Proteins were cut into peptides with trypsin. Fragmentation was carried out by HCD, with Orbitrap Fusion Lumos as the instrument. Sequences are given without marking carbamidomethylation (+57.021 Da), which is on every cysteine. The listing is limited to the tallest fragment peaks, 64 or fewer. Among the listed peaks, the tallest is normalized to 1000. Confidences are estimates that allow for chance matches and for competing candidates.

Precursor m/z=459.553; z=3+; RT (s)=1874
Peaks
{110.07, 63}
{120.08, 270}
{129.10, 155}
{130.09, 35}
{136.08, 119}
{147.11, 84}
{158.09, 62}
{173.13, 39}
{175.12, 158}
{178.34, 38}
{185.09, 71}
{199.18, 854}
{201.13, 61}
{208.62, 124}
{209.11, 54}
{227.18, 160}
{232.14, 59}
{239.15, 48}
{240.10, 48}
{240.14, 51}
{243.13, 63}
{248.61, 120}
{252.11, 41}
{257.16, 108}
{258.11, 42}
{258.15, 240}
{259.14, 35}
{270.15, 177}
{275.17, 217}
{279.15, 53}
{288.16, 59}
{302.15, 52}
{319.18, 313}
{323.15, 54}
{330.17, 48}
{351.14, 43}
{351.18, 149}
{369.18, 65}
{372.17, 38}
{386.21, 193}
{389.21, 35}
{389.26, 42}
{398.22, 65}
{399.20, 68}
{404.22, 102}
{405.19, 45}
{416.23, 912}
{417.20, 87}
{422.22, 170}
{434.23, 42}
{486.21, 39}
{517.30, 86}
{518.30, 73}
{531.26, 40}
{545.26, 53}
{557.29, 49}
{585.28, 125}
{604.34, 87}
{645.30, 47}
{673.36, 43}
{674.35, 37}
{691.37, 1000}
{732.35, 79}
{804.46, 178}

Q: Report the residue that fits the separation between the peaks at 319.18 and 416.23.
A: They sit 97.05 apart, and that matches proline (P) (residue mass 97.05).

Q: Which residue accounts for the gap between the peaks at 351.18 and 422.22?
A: Taking the difference yields 71.04, in agreement with alanine (A), residue mass 71.04.

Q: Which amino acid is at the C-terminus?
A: That is arginine (R).

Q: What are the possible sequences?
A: VNHAYFNDPSGR
Probability correct: 99%

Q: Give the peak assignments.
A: 416.23 y(4), 319.18 y(3), 120.08 immonium F, 422.22 b(4), 175.12 y(1), 351.18 b(3), 585.28 b(5), 208.62 y(4) 2+, 136.08 immonium Y, 732.35 b(6), 399.20 y(4)-NH3, 398.22 y(4)-H2O, 110.07 immonium H, 158.09 y(1)-NH3, 232.14 y(2), 323.15 int(NHA), 302.15 y(3)-NH3, 557.29 a(5), 645.30 y(6), 531.26 y(5), 486.21 int(NHAY)
Likely also present: IISSIEQK (2+, m/z 459.27): 147.11 y(1), 227.18 b(2), 275.17 y(2), 404.22 y(3), 517.30 y(4), 604.34 y(5), 691.37 y(6), 804.46 y(7)